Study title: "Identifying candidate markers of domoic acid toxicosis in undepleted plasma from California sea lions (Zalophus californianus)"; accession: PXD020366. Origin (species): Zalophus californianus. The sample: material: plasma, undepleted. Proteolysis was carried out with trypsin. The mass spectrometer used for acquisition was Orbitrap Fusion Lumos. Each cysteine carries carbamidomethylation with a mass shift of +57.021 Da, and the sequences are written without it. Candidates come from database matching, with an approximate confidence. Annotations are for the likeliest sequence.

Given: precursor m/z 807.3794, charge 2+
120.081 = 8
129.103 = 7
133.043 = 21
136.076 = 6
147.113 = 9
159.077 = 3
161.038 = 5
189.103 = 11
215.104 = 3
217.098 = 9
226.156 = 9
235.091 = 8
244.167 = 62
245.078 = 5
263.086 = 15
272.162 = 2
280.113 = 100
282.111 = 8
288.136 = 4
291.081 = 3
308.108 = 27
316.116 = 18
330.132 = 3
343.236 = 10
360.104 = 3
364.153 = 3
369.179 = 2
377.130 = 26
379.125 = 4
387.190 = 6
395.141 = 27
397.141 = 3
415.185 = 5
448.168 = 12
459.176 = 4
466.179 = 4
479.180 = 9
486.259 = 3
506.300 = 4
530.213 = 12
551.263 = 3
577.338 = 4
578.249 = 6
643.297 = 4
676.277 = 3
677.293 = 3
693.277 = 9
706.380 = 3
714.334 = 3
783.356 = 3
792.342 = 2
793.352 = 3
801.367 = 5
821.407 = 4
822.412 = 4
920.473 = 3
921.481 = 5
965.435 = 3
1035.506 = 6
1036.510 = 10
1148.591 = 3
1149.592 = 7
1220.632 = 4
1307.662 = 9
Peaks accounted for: 147.113: y1 +K, 244.167: y2 +P, 343.236: y3 +V, 506.300: y4 +Y, 577.338: y5 +A, 706.380: y6 +E, 821.407: y7 +D, 920.473: y8 +V, 1035.506: y9 +D, 1148.591: y10 +L, 308.108: b2 +CF, 395.141: b3 +S, 466.179: b4 +A, 793.352: b7 +LDV, 129.103: y1-18, 226.156: y2-18, 377.130: b3-18, 448.168: b4-18, 676.277: b6-18, 133.043: a1, 280.113: a2, 159.077: SA internal, 215.104: DV internal, 245.078: DE internal, 272.162: SAL internal, 316.116: DEA internal, 330.132: DVD internal, 364.153: EAY internal, 387.190: SALD internal, 415.185: VDEA internal, 459.176: DVDE internal, 479.180: DEAY internal, 120.081: F immonium, 136.076: Y immonium
Call: CFSALDVDEAYVPK
Confidence in the match: 99%
Elemental formula: C72H108N16O24S | Precursor mass error: -0.0 ppm | Explained intensity: 71% | Cleavages seen: 12 of 13 | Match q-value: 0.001 | Protein: Albumin (ALB, A0A6J2DJK1) | Protein positions: 511-524 | Species: Zalophus californianus | Peptide ends: one end was not made by the enzyme